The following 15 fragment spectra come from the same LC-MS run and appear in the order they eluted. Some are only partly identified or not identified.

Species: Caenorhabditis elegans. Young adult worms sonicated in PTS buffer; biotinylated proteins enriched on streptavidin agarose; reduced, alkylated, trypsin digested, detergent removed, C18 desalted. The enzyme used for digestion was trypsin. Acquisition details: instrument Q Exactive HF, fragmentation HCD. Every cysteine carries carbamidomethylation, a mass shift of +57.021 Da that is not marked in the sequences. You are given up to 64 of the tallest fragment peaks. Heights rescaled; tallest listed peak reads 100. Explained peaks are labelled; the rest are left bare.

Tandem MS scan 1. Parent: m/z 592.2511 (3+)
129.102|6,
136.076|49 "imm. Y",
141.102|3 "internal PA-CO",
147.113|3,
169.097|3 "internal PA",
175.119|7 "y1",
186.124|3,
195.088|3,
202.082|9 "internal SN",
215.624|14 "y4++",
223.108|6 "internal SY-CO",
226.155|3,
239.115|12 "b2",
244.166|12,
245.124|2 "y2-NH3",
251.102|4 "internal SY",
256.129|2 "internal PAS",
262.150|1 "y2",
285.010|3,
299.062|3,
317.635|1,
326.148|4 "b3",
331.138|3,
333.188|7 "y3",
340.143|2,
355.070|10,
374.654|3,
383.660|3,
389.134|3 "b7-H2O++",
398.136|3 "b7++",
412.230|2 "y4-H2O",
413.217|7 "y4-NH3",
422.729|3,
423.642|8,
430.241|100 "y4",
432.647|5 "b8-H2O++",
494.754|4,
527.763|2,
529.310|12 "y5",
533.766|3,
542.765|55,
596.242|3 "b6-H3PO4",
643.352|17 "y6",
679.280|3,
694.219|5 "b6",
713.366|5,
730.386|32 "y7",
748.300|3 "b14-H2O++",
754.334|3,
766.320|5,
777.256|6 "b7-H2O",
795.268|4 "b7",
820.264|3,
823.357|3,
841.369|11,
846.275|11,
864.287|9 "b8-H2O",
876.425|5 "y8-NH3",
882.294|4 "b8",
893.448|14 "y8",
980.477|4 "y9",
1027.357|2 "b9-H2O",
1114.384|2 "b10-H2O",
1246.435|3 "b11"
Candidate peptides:
1. THSS(ph)SNTSYSNVPASR	0.60
2. THSSS(ph)NTSYSNVPASR	0.30
Protein: Intermediate filament protein ifc-2 (ifc-2, Q21067) | Taxon: Caenorhabditis elegans

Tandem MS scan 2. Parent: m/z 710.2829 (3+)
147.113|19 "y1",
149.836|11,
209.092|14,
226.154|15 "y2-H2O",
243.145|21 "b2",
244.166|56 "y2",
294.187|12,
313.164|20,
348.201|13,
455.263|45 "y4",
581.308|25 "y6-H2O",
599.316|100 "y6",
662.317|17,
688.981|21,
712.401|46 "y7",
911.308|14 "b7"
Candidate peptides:
1. NKS(ph)ENEEDDM(ox)ELGSPNPK	0.90
Precursor error: -1.6 ppm | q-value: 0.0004 | Protein: Ubiquitin carboxyl-terminal hydrolase 47 (CELE_T05H10.1, Q22240) | Taxon: Caenorhabditis elegans

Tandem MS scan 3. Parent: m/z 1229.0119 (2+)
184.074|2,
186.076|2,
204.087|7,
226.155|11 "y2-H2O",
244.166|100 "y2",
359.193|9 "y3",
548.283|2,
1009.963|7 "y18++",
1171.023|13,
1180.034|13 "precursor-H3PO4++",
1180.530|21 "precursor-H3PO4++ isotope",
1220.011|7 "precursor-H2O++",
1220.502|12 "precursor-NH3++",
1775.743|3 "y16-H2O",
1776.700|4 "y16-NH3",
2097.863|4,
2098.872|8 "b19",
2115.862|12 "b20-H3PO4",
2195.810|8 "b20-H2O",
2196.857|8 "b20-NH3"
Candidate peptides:
1. EAAS(ph)PKQSEEEEADETTSVDPK	0.30
2. EAASPKQSEEEEADETTS(ph)VDPK	0.10
3. EAASPKQS(ph)EEEEADETTSVDPK	0.05
4. EAASPKQSEEEEADETT(ph)SVDPK	0.05

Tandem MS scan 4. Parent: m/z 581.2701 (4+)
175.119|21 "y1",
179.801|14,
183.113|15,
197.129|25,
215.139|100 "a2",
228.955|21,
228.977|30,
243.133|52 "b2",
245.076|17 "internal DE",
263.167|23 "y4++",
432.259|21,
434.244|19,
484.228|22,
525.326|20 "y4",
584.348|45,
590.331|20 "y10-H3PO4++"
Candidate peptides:
1. IEELDENSDTDLQKS(ph)PRPR	0.50
2. IEELDENSDT(ph)DLQKSPRPR	0.05

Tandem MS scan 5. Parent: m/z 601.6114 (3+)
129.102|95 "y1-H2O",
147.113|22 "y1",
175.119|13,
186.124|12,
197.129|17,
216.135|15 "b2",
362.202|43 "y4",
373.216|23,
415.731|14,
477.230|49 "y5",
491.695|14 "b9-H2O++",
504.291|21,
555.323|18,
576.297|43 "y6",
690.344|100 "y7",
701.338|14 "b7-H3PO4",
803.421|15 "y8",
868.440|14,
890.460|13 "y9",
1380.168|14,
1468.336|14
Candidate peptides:
1. SKSSES(ph)INSLNVDGSAK	0.35
2. SKSS(ph)ESINSLNVDGSAK	0.30
3. SKS(ph)SESINSLNVDGSAK	0.30
Protein: Phosphatidylinositol-3,5-bisphosphate 3-phosphatase MTMR3 (mtm-3, Q22712) | Taxon: Caenorhabditis elegans

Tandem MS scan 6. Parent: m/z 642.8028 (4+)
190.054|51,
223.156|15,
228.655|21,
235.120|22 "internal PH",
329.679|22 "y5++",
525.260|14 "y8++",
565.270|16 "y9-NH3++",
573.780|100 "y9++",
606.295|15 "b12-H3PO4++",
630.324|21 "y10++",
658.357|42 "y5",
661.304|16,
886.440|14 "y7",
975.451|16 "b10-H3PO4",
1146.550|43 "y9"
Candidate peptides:
1. GVSTPHT(ph)PSEVHIPYNNPEKER	0.30
2. GVST(ph)PHTPSEVHIPYNNPEKER	0.30
3. GVS(ph)TPHTPSEVHIPYNNPEKER	0.15
4. GVSTPHTPS(ph)EVHIPYNNPEKER	0.10
Protein: Calcineurin-interacting protein 2 (cnp-2, Q9U2D6) | Taxon: Caenorhabditis elegans

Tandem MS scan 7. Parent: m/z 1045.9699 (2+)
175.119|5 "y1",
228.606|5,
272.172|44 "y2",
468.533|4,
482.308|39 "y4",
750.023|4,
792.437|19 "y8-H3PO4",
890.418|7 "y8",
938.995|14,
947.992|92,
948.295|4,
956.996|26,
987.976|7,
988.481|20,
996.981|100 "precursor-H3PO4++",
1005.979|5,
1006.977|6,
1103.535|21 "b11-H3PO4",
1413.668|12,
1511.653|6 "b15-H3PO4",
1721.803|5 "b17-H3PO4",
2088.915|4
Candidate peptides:
1. ASPLGPERPES(ph)PSGS(ph)PLPR	0.40
2. AS(ph)PLGPERPESPSGS(ph)PLPR	0.15

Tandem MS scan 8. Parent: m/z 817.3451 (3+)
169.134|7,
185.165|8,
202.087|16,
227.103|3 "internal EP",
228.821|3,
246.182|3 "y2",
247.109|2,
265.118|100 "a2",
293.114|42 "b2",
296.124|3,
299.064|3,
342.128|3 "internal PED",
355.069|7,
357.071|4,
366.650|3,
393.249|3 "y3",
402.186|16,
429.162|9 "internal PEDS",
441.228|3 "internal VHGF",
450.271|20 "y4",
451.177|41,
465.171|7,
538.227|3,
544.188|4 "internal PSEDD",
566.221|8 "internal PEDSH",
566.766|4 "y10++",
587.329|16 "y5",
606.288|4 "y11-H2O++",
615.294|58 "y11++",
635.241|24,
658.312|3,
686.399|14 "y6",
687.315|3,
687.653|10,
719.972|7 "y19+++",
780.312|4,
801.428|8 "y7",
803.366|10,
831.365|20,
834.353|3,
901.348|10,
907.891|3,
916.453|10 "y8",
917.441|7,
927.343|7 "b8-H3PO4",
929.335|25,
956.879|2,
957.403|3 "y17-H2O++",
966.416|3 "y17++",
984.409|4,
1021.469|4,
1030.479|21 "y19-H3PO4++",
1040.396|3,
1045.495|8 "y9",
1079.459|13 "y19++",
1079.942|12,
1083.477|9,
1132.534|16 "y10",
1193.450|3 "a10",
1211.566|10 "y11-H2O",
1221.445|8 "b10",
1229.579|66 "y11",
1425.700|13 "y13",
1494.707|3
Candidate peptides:
1. YEPEDSHS(ph)PVPSEDDVHGFVK	0.75
2. YEPEDS(ph)HSPVPSEDDVHGFVK	0.20
Protein: AO13 ankyrin (unc-44, Q17343) | Taxon: Caenorhabditis elegans

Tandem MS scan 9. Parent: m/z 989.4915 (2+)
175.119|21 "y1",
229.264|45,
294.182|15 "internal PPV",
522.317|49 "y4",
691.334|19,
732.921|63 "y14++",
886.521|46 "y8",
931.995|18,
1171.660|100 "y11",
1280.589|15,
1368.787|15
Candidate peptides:
1. ASTSS(ph)PPVPSTPAPVPHIR	0.60
2. ASTS(ph)SPPVPSTPAPVPHIR	0.10
3. AS(ph)TSSPPVPSTPAPVPHIR	0.10
4. AST(ph)SSPPVPSTPAPVPHIR	0.05
Protein: Biogenesis of lysosome-related organelles complex 1 subunit 2 (blos-2, Q95XD3) | Taxon: Caenorhabditis elegans

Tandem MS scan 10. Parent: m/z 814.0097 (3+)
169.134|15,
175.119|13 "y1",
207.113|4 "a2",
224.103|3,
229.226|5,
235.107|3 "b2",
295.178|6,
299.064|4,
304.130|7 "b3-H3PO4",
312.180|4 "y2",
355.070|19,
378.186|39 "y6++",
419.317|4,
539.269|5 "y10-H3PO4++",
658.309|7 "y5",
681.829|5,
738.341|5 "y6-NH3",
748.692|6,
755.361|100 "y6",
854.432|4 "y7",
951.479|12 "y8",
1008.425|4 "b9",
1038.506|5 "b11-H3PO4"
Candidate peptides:
1. SFS(ph)PTHSLAGAEGS(ph)PVPSQMHR	0.80
2. SFSPTHS(ph)LAGAEGS(ph)PVPSQMHR	0.05
Protein: Voltage-dependent L-type calcium channel subunit alpha (egl-19, Q8MQA1) | Taxon: Caenorhabditis elegans

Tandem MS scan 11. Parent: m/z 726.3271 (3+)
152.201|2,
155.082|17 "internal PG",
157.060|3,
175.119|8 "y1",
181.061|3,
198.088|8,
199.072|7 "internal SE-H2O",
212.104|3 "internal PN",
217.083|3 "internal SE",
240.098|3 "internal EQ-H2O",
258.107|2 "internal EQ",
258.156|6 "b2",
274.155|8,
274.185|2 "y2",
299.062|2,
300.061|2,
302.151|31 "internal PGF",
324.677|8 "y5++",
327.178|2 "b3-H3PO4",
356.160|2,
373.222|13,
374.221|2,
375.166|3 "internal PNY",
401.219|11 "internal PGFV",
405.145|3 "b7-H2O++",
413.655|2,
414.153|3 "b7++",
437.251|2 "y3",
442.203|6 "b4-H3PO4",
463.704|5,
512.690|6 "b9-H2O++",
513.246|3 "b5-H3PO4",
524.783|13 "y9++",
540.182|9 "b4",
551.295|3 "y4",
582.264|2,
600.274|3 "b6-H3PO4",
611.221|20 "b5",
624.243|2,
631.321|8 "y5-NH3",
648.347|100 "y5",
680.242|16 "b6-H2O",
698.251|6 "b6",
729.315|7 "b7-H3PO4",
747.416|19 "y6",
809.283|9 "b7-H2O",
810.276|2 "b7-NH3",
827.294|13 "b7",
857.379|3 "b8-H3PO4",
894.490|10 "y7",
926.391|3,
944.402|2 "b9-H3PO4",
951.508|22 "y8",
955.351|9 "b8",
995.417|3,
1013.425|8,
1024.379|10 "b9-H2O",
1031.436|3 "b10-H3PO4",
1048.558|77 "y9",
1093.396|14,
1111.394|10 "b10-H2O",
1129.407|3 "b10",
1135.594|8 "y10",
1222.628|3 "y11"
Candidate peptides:
1. RTS(ph)DASEQSSPGFVPNYVR	0.85
2. RT(ph)SDASEQSSPGFVPNYVR	0.10
Precursor error: +0.4 ppm | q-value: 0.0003 | Protein: ANK_REP_REGION domain-containing protein (CELE_R31.2, Q22015) | Taxon: Caenorhabditis elegans

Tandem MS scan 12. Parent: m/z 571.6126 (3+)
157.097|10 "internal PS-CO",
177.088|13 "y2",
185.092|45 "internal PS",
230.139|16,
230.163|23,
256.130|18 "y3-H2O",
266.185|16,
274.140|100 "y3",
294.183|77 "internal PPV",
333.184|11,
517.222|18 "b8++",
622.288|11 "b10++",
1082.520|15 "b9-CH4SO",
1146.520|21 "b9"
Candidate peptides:
1. RM(ox)S(ph)VTQPHLPPVPSA	0.45
2. RM(ox)SVT(ph)QPHLPPVPSA	0.45
Protein: Uncharacterized protein ZK1073.1 (ZK1073.1, O02485) | Taxon: Caenorhabditis elegans

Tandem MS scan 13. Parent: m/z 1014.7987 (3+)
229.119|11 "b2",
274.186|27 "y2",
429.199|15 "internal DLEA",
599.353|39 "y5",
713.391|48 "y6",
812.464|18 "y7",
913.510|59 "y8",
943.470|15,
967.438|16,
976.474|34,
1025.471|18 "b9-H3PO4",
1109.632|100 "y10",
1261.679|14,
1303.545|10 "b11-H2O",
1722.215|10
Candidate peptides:
1. IDLEAYHNS(ph)PTKESTS(ph)PVTVNPVEVR	0.50
2. IDLEAYHNS(ph)PTKES(ph)TSPVTVNPVEVR	0.10
3. IDLEAYHNS(ph)PT(ph)KESTSPVTVNPVEVR	0.10
4. IDLEAYHNSPTKES(ph)TS(ph)PVTVNPVEVR	0.05

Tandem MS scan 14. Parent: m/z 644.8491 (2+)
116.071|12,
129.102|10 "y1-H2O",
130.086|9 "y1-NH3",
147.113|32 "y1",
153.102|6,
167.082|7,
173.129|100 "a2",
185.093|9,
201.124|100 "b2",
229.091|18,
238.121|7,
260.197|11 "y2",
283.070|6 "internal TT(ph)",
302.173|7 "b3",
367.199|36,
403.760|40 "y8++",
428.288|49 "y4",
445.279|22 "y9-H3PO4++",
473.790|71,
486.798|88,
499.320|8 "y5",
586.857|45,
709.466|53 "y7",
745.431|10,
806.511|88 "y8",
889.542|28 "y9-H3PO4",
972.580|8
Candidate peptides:
1. SLTT(ph)PPLAPALK	0.99
Precursor error: -0.2 ppm | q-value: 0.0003 | Protein: BTB domain-containing protein (btbd-10, Q21747) | Taxon: Caenorhabditis elegans

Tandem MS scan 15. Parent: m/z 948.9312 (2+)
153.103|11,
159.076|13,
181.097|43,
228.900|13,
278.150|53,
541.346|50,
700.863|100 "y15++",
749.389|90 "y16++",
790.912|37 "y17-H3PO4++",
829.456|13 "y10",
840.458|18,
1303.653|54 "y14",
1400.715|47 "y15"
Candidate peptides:
1. SMT(ph)PPPFETAAANAAAAAK	0.50
2. S(ph)MTPPPFETAAANAAAAAK	0.35
Protein: Intracellular phospholipase A1 (ipla-1, G5EEM9) | Taxon: Caenorhabditis elegans